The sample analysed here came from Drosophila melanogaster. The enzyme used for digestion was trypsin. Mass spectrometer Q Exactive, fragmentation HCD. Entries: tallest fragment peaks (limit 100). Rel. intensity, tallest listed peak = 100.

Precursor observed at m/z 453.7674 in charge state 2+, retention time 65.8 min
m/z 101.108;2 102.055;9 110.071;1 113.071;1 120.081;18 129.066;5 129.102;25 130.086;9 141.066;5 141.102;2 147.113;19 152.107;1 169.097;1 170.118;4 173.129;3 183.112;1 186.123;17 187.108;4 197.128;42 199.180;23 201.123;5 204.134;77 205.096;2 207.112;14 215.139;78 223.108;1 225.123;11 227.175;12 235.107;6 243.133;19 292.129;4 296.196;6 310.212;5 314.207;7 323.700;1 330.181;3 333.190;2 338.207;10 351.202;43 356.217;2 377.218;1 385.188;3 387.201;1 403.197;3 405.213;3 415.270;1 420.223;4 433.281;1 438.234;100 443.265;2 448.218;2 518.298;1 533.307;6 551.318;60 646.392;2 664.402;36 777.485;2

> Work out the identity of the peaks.
mz,ion
147.113,y(1)
204.134,y(2)
351.202,y(3)
438.234,y(4)
551.318,y(5)
664.402,y(6)
777.485,y(7)
243.133,b(2)
356.217,b(3)
129.102,y(1)-H2O
130.086,y(1)-NH3
186.123,y(2)-H2O
187.108,y(2)-NH3
333.190,y(3)-H2O
420.223,y(4)-H2O
533.307,y(5)-H2O
646.392,y(6)-H2O
323.700,y(6)-H2O(2+)
225.123,b(2)-H2O
338.207,b(3)-H2O
102.055,a(1)
215.139,a(2)
173.129,internal LS-CO
183.112,internal LS-H2O
199.180,internal LL-CO
201.123,internal LS
205.096,internal FG
207.112,internal SF-CO
227.175,internal LL
235.107,internal SF
292.129,internal SFG
296.196,internal LLS-H2O
314.207,internal LLS
405.213,internal LSFG
101.108,immonium K
120.081,immonium F

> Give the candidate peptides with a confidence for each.
ELLLSFGK 99%